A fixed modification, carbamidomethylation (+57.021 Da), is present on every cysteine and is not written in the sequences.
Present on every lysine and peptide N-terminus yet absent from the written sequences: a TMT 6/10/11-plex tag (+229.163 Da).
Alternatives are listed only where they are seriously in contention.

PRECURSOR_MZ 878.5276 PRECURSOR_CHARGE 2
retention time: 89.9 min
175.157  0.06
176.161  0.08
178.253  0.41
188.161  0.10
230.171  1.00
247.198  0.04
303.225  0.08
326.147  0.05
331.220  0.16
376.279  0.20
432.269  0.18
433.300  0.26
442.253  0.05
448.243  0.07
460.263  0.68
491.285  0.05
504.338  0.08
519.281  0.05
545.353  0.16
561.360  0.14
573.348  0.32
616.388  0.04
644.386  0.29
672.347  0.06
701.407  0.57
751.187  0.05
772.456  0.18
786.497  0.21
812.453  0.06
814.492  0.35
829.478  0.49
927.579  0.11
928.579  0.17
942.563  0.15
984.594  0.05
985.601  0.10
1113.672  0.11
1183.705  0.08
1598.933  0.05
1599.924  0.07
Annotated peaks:
| m/z | ion |
|---|---|
| 376.279 | y1 +K |
| 433.300 | y2 +G |
| 504.338 | y3 +A |
| 561.360 | y4 +G |
| 772.456 | y6 +PN |
| 829.478 | y7 +G |
| 942.563 | y8 +I |
| 1183.705 | y11 +AGL |
| 331.220 | b1 +T |
| 460.263 | b2 +E |
| 573.348 | b3 +I |
| 644.386 | b4 +A |
| 701.407 | b5 +G |
| 814.492 | b6 +L |
| 927.579 | b7 +I |
| 984.594 | b8 +G |
| 812.453 | y7-NH3 |
| 442.253 | b2-H2O |
| 303.225 | a1 |
| 432.269 | a2 |
| 545.353 | a3 |
| 616.388 | a4 |
| 786.497 | a6 |
| 326.147 | int GPNG |
| 230.171 | whole tag |
Candidates, best first:
1) TEIAGLIGPNGAGK	almost certain, 99%
Modifications: only the fixed ones | Formula: C72[13C]8H136N18[15N]2O23 | Monoisotopic mass: 1755.0296 Da | Error: +6.3 ppm | Share of listed intensity explained: 80% | Backbone bonds with an ion: 12 of 13 | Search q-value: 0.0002 | Species: Desulfitobacterium hafniense | Precursor neutral mass: 1755.041 Da

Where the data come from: The biological material was derived from Desulfitobacterium hafniense DCB-2. The sample: strain: DCB-2; material: cells; extract: OFF-Gel peptide fraction; fraction: 07. Peptides were generated by digestion with trypsin. The mass spectrometer used was Orbitrap Fusion Lumos, with HCD as the fragmentation method.